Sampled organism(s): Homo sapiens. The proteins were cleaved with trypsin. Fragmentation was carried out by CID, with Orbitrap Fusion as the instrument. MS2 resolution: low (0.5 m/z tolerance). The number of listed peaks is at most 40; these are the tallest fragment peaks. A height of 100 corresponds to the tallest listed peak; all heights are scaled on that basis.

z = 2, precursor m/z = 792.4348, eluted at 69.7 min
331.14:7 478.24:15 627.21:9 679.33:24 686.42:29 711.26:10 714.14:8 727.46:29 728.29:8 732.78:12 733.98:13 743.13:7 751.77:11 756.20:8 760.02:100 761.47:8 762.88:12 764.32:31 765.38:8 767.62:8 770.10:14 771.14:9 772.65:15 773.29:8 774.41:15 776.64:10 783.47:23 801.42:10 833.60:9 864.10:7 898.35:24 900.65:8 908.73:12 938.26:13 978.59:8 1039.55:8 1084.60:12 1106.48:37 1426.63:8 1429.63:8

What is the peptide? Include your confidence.
[+229.1629]-TFPAHDYFK[+229.1629] [firm, 99%]

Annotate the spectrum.
b1 (331.14), b2 (478.24), y8(2+) (627.21), y3 (686.42), y4 (801.42), b6 (898.35), y5 (938.26), y7 (1106.48)

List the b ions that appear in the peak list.
b1, b2 and b6.